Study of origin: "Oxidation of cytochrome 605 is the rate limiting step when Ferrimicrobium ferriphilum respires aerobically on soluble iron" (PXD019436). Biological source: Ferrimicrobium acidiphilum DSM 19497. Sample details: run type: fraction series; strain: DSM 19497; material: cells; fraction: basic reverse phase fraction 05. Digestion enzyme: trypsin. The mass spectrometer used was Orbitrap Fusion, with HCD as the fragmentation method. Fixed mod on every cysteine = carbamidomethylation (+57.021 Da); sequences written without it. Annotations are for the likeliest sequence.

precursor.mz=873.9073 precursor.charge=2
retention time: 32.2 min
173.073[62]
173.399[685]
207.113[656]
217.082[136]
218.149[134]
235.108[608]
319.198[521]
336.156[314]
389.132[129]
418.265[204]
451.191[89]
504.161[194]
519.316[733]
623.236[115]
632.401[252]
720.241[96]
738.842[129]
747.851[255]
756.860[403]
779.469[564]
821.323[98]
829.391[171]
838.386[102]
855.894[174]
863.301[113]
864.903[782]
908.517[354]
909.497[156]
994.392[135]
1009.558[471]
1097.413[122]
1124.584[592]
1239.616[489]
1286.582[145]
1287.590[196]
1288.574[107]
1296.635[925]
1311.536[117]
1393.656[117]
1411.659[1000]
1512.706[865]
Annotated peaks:
y(2) +AK 218.149
y(3) +T 319.198
y(4) +V 418.265
y(5) +T 519.316
y(6) +I 632.401
y(7) +F 779.469
y(8) +E 908.517
y(9) +T 1009.558
y(10) +D 1124.584
y(11) +D 1239.616
y(12) +G 1296.635
y(13) +D 1411.659
y(14) +T 1512.706
y(14) 2+ 756.860
y(15) 2+ +Y 838.386
b(2) +AY 235.108
b(3) +T 336.156
b(6) +DGD 623.236
y(13)-H2O 1393.656
y(14)-H2O 2+ 747.851
y(15)-H2O 2+ 829.391
b(7)-H2O 720.241
b(10)-H2O 1097.413
b(12)-H2O 1311.536
a(2) 207.113
parent-H2O 2+ 864.903
internal-TD 217.082
internal-TDGD 389.132
Candidate peptides:
* AYTDGDDTEFITVTAK (99%)
Modified residues: none | Molecular formula: C76H115N17O30 | Calculated mass: 1745.7996 Da | Precursor mass error: +0.3 ppm | Matched intensity: 83% | Backbone bonds with an ion: 14 of 15 | From protein: Fic/DOC family protein (FEAC_19890, A0A0D8FTK0) | Residues: 217-232 | Protein's organism: Ferrimicrobium acidiphilum